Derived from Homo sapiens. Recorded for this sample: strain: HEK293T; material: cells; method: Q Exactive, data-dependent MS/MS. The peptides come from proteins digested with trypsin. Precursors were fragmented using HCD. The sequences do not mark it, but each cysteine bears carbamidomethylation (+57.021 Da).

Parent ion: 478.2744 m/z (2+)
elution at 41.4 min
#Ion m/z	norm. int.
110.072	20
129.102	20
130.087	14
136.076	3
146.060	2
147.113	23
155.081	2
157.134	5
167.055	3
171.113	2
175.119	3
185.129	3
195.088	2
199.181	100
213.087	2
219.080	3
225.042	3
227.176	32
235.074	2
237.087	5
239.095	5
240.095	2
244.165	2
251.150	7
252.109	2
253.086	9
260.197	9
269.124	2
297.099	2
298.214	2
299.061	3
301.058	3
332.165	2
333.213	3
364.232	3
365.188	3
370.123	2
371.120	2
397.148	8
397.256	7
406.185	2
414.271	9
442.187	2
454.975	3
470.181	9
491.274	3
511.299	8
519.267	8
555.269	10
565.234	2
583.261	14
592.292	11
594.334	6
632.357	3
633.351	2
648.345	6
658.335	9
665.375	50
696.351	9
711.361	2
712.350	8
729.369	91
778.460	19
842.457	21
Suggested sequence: ILAM(ox)NHLK, near certain
PTMs: oxidation on M4
Theoretical neutral mass: 954.5321 Da
Error: +2.3 ppm
Intensity explained: 76%
From protein: HEAT repeat-containing protein 1 (HEATR1, Q9H583)
Residues: 496-503
Protein's organism: Homo sapiens
Precursor neutral mass: 954.534 Da
Residues whose order the peaks leave open: none
Fragment assignments: 199.181 a2 | 729.369 y6 | 665.375 y6-CH4SO | 227.176 b2 | 147.113 y1 | 842.457 y7 | 129.102 y1-H2O | 110.072 immonium H | 778.460 y7-CH4SO | 130.087 y1-NH3 | 658.335 y5 | 470.181 int. AM(ox)NH | 696.351 b6 | 260.197 y2 | 511.299 y4 | 712.350 y6-NH3 | 397.256 y3 | 251.150 int. HL | 594.334 y5-CH4SO | 157.134 int. LA-CO | 365.188 y6++ | 185.129 int. LA | 219.080 int. AM(ox) | 252.109 int. NH | 332.165 int. LAM(ox) | 298.214 b3